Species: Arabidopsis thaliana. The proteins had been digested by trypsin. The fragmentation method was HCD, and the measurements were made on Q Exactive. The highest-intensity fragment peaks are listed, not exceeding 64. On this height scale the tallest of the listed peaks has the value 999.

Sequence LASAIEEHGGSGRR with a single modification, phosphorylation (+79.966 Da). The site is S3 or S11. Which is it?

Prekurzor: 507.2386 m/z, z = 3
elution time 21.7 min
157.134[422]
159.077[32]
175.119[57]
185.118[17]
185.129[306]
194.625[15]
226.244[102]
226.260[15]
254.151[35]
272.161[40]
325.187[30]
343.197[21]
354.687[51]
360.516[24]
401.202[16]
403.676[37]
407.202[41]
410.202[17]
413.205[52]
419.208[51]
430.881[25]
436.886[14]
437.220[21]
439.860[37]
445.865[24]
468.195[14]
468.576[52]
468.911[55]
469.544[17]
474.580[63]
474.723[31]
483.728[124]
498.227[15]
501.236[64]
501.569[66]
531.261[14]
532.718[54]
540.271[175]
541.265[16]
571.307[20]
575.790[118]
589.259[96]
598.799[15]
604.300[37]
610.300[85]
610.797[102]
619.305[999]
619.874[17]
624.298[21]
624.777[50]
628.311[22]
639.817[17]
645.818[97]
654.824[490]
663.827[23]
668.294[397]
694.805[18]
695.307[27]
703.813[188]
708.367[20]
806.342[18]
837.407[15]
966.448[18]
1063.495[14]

S11 is the modified position, so the peptide reads LASAIEEHGGS[Phospho]GRR. When tested against y9++ at 532.718, y10++ at 589.259 and y11++ at 624.777, the placement at S11 holds and the placement at S3 does not.

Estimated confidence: 99%
Fragment annotation:
175.119: y1
194.625: y3++
806.342: y7
403.676: y7++
468.195: y8++
532.718: y9++
589.259: y10++
624.777: y11++
668.294: y12++
445.865: y12+++
703.813: y13++
469.544: y13+++
185.129: b2
272.161: b3
343.197: b4
571.307: y6-H3PO4
708.367: y7-H3PO4
354.687: y7-H3PO4++
837.407: y8-H3PO4
419.208: y8-H3PO4++
966.448: y9-H3PO4
483.728: y9-H3PO4++
540.271: y10-H3PO4++
575.790: y11-H3PO4++
619.305: y12-H3PO4++
654.824: y13-H3PO4++
694.805: y13-H2O++
254.151: b3-H2O
325.187: b4-H2O
157.134: a2
474.580: parent-H3PO4+++
501.236: parent-H2O+++
159.077: internal-AS
401.202: internal-SAIE
501.569: parent-H2O+++ isotope
695.307: y13-H2O++ isotope